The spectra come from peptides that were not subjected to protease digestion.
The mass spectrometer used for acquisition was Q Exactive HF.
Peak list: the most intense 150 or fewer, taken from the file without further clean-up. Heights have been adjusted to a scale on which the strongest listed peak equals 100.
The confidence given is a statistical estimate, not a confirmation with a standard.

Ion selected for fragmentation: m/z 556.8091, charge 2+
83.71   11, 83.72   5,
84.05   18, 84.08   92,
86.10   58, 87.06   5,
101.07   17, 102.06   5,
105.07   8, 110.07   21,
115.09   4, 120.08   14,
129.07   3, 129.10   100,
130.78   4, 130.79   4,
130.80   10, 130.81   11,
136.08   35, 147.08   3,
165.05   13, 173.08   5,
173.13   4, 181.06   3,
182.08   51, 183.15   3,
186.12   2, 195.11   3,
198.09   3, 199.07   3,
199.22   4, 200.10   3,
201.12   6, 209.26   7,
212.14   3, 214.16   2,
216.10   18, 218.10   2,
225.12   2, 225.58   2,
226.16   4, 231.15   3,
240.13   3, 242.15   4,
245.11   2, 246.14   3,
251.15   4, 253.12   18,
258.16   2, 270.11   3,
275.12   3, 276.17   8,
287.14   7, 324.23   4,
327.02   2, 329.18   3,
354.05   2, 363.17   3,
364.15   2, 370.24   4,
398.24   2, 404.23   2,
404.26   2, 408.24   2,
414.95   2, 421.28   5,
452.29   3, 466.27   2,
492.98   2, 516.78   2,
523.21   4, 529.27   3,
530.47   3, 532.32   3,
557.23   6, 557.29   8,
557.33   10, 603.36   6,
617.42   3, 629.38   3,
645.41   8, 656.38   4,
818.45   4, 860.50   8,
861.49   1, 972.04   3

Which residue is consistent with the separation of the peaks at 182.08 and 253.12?
Measured gap 71.04 versus residue mass 71.04: a match to alanine (A).

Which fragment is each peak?
84.08 is imm. K-NH3, 86.10 is imm. L/I, 182.08 is y1, 136.08 is imm. Y, 253.12 is y2, 84.05 is imm. Q-NH3, 101.07 is imm. Q, 120.08 is imm. F, 645.41 is b5, 860.50 is b7, 276.17 is b2, 287.14 is SQA internal, 370.24 is KQI internal, 363.17 is y3-H2O, 329.18 is QIS internal, 617.42 is a5, 532.32 is b4, 466.27 is b8++, 364.15 is y3-NH3, 404.23 is FKQ internal, 258.16 is b2-H2O, 404.26 is b3

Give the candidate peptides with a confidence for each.
  KFKQISQAY | 99%

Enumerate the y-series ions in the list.
y1 and y2.

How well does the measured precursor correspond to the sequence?
m/z calculated: 556.8086. Resulting error: +0.9 ppm.